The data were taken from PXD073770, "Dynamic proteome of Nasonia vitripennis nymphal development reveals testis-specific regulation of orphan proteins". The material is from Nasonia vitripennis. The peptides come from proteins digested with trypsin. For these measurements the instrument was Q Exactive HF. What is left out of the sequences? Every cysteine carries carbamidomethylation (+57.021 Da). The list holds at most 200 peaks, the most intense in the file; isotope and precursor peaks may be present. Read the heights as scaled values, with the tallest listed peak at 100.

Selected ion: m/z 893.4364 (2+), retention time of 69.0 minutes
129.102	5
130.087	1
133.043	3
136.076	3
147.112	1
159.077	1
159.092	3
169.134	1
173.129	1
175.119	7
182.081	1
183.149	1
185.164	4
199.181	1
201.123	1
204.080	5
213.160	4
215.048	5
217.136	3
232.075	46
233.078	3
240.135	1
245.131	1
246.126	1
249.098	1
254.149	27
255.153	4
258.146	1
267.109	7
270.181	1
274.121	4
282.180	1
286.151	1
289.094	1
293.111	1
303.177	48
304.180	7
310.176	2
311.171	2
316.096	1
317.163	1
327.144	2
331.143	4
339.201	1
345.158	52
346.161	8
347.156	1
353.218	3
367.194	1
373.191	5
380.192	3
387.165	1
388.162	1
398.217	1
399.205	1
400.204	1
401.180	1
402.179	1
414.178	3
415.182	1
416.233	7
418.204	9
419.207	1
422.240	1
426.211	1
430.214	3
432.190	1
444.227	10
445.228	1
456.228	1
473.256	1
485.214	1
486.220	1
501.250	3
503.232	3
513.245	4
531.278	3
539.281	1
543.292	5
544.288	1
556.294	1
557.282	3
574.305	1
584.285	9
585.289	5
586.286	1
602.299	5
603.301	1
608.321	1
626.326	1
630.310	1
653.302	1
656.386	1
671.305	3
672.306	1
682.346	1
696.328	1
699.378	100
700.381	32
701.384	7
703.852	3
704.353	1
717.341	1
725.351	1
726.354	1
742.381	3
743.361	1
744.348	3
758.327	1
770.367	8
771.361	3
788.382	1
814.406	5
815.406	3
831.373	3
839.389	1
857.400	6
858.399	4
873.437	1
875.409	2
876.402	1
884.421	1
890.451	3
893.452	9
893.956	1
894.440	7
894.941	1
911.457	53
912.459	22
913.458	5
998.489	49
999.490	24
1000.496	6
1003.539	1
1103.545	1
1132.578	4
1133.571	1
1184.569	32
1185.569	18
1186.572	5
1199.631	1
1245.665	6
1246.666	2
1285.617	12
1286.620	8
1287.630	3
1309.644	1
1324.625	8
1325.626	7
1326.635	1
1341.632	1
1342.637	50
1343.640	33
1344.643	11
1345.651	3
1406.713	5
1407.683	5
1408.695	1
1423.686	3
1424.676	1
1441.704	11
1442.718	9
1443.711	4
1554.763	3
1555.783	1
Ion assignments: imm C(cam) = 133.043, imm W = 159.092, y1 = 175.119, a2 = 204.080, b2 = 232.075, b2 13C = 233.078, VGT-H2O internal = 240.135, VGT internal = 258.146, LVG internal = 270.181, PAI internal = 282.180, y2-NH3 = 286.151, y2 = 303.177, y2 13C = 304.180, a3 = 317.163, b3-H2O = 327.144, b3 = 345.158, b3 13C = 346.161, CLV internal = 373.191, a4 = 416.233, b4-H2O = 426.211, CLVG internal = 430.214, GTWS internal = 432.190, b4 = 444.227, b4 13C = 445.228, a5 = 473.256, b5 = 501.250, a6 = 574.305, b6-H2O = 584.285, b6-H2O 13C = 585.289, b6-H2O 13C2 = 586.286, b6 = 602.299, b6 13C = 603.301, b7-H2O = 770.367, b7 = 788.382, b8-H2O = 857.400, b8-H2O 13C = 858.399, b8 = 875.409, parent-NH3++ = 884.421, y12-NH3 = 1324.625, y12-NH3 13C = 1325.626, y12-NH3 13C2 = 1326.635, y13-NH3 = 1423.686
Likeliest peptide: ACLVGTWSPDPAINQR isolated at M+1
Certainty: more likely than not